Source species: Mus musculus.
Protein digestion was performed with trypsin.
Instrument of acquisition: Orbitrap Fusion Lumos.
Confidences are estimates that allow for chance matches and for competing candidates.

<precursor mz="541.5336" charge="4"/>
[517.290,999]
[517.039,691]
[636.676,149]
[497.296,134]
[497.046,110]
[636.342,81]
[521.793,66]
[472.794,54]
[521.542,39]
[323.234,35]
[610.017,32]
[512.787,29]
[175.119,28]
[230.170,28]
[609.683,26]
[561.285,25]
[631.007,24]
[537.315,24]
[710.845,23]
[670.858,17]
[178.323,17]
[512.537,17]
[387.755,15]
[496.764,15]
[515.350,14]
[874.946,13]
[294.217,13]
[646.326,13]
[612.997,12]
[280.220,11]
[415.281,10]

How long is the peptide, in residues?
Residues: 11.

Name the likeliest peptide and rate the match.
(tmt)-K(tmt)LEDEC(mmts)S(ph)ELK(tmt)R
Assignment confidence: very high

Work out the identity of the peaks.
m/z 175.119: y1
m/z 323.234: y3++
m/z 387.755: y4++
m/z 294.217: b1++
m/z 415.281: b3++
m/z 472.794: b4++
m/z 537.315: b5++
m/z 515.350: y2-NH3
m/z 496.764: y6-H3PO4++
m/z 561.285: y7-H3PO4++
m/z 646.326: b7-H3PO4++
m/z 710.845: b8-H3PO4++
m/z 517.039: p-H3PO4++++
m/z 230.170: tag ion
m/z 517.290: p-H3PO4++++ isotope

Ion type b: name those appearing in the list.
b1, b3, b4 and b5.

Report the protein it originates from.
Myosin-7 (Myh7, Q91Z83), residues 942 to 952.

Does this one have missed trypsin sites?
Count: 2. Location: after K1 and K10.